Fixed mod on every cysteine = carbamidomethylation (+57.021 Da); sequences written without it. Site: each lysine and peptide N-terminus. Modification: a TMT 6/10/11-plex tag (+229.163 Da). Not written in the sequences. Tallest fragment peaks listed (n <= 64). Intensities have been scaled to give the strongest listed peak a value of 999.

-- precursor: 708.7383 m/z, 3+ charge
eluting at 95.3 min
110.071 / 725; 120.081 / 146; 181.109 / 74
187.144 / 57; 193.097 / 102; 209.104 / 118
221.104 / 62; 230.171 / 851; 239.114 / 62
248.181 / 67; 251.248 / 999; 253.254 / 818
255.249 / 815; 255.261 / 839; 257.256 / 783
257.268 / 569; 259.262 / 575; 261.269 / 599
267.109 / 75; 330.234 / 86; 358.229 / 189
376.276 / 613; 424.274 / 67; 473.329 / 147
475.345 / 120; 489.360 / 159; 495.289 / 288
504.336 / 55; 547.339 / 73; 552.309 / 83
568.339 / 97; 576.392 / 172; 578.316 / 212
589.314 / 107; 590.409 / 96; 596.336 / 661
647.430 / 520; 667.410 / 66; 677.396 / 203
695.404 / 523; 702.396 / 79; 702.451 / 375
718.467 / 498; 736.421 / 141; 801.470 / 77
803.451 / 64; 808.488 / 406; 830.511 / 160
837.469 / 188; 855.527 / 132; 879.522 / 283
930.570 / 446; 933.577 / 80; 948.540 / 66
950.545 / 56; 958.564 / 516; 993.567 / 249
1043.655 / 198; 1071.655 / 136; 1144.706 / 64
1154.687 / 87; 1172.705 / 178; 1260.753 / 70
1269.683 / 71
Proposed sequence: QHTVLANFEHAGTLK (prob. 99%)
Modified residues: only the fixed ones
Elemental formula: C90[13C]8H156N24[15N]2O26
Theoretical neutral mass: 2123.1893 Da
Share of listed intensity explained: 39%
Bonds covered: 13 of 14
Protein match: Vitellinogen open beta-sheet domain-containing protein (MGAL_10B011716, A0A8B6HL13)
Organism: Mytilus galloprovincialis
Measured neutral mass: 2123.193 Da
Residues whose order the peaks leave open: F8-E9
Peak labels: 110.07 is immonium H, 120.08 is immonium F, 230.17 is intact tag, 330.23 is a1, 358.23 is b1, 376.28 is y1, 489.36 is y2, 495.29 is b2, 568.34 is a3, 590.41 is y3, 596.34 is b3, 647.43 is y4, 667.41 is a4, 677.40 is b4-18, 695.40 is b4, 718.47 is y5, 808.49 is b5, 855.53 is y6, 879.52 is b6, 993.57 is b7, 1269.68 is b9

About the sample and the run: The sample originates from Mytilus galloprovincialis. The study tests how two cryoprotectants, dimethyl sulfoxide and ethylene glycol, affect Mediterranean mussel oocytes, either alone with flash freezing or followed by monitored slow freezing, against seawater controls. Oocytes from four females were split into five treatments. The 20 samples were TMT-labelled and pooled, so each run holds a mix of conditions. Proteins were subjected to digestion with trypsin. MS/MS acquired on LTQ Orbitrap Elite.